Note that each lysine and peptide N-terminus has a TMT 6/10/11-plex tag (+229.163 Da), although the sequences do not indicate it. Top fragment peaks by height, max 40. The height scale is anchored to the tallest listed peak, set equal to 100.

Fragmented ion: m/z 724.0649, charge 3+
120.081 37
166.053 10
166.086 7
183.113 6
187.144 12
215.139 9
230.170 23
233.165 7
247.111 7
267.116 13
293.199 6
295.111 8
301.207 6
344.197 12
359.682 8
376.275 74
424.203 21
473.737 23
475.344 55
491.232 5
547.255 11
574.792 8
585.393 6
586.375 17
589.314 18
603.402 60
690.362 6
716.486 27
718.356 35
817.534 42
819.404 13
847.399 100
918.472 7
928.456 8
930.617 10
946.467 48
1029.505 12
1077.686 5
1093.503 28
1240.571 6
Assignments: 120.08 -> F immonium, 187.14 -> int(LT-CO), 215.14 -> int(LT), 230.17 -> intact tag, 247.11 -> int(VM[Oxidation]), 267.12 -> int(M[Oxidation]F-CO), 295.11 -> int(M[Oxidation]F), 301.21 -> b_1+, 376.28 -> y_1+, 475.34 -> y_2+, 585.39 -> y_3-H2O+, 586.38 -> y_3-NH3+, 589.31 -> b_4+, 603.40 -> y_3+, 690.36 -> a_5+, 716.49 -> y_4+, 718.36 -> b_5+, 817.53 -> y_5+, 819.40 -> a_6+, 847.40 -> b_6+, 918.47 -> a_7+, 928.46 -> b_7-H2O+, 930.62 -> y_6+, 946.47 -> b_7+, 1029.51 -> b_8-CH4SO+, 1077.69 -> y_7+, 1093.50 -> b_8+, 1240.57 -> b_9+
Candidates:
* ASSNEEVM[Oxidation]FLTIQVK (0.99)
Modifications: oxidation on M8
Molecular formula: C90[13C]8H162N20[15N]2O30S
Precursor error: -1.3 ppm
Bond coverage: 12 of 14
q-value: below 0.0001
Protein: Alpha-2-macroglobulin (A2M, F6RI47)
Protein positions: 94-108

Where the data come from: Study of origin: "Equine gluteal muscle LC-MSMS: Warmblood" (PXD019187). The sample analysed here came from Equus caballus. Conditions of this sample: strain: Warmblood; material: gluteus medius muscle; mixed groups: myofibrillar myopathy and control horses in one TMT10 set; extract: RIPA buffer protein extract, tryptic peptides. The protease here was trypsin. The spectra were recorded on Q Exactive HF.